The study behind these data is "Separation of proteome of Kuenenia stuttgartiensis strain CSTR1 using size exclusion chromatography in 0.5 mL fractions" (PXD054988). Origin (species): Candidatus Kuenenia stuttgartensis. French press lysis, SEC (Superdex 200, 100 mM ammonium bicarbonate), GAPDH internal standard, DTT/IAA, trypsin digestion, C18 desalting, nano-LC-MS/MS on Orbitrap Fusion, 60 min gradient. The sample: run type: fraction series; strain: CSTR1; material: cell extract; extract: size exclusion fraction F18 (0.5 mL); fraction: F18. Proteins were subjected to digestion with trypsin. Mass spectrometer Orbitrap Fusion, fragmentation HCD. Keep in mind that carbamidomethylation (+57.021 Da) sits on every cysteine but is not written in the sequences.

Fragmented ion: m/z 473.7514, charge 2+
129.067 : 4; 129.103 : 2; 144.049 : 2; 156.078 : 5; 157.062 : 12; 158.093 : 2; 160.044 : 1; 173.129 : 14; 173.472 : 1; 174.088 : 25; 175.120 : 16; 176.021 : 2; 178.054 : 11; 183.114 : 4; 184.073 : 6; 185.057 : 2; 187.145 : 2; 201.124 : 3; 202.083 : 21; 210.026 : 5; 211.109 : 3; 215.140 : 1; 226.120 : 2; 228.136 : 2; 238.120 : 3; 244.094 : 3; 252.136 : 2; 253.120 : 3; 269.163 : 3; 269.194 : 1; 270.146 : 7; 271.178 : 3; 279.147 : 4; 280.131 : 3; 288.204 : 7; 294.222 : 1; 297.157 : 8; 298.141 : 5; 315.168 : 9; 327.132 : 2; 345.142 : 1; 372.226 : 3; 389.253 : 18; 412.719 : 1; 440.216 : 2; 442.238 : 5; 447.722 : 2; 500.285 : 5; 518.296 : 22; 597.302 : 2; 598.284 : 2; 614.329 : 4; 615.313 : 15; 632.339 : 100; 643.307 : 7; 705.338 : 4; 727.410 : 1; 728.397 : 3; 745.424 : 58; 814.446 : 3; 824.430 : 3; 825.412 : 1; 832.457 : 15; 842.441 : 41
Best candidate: NSLNETLR, firm
PTMs: none | Molecular formula: C38H67N13O15 | Precursor error: +0.3 ppm | Intensity explained: 72% | Backbone bonds with an ion: 7 of 7 | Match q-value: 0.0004 | Taxon: Kuenenia stuttgartiensis | Precursor neutral mass: 945.488 Da
Peak assignments:
129.067 : 4 (unknown); 129.103 : 2 (unknown); 144.049 : 2 (unknown); 156.078 : 5 (unknown); 157.062 : 12 (unknown); 158.093 : 2 (y1-NH3); 160.044 : 1 (unknown); 173.129 : 14 (int SL-CO); 173.472 : 1 (unknown); 174.088 : 25 (a2); 175.120 : 16 (y1); 176.021 : 2 (unknown); 178.054 : 11 (unknown); 183.114 : 4 (int SL-H2O); 184.073 : 6 (b2-H2O); 185.057 : 2 (b2-NH3); 187.145 : 2 (int TL-CO); 201.124 : 3 (int SL); 202.083 : 21 (b2); 210.026 : 5 (unknown); 211.109 : 3 (unknown); 215.140 : 1 (int TL); 226.120 : 2 (unknown); 228.136 : 2 (int LN); 238.120 : 3 (unknown); 244.094 : 3 (int NE); 252.136 : 2 (unknown); 253.120 : 3 (unknown); 269.163 : 3 (unknown); 269.194 : 1 (unknown); 270.146 : 7 (unknown); 271.178 : 3 (y2-NH3); 279.147 : 4 (unknown); 280.131 : 3 (unknown); 288.204 : 7 (y2); 294.222 : 1 (unknown); 297.157 : 8 (b3-H2O); 298.141 : 5 (b3-NH3); 315.168 : 9 (b3); 327.132 : 2 (int NET-H2O); 345.142 : 1 (int NET); 372.226 : 3 (y3-NH3); 389.253 : 18 (y3); 412.719 : 1 (unknown); 440.216 : 2 (unknown); 442.238 : 5 (unknown); 447.722 : 2 (unknown); 500.285 : 5 (y4-H2O); 518.296 : 22 (y4); 597.302 : 2 (unknown); 598.284 : 2 (unknown); 614.329 : 4 (y5-H2O); 615.313 : 15 (y5-NH3); 632.339 : 100 (y5); 643.307 : 7 (unknown); 705.338 : 4 (unknown); 727.410 : 1 (y6-H2O); 728.397 : 3 (y6-NH3); 745.424 : 58 (y6); 814.446 : 3 (y7-H2O); 824.430 : 3 (unknown); 825.412 : 1 (unknown); 832.457 : 15 (y7); 842.441 : 41 (unknown)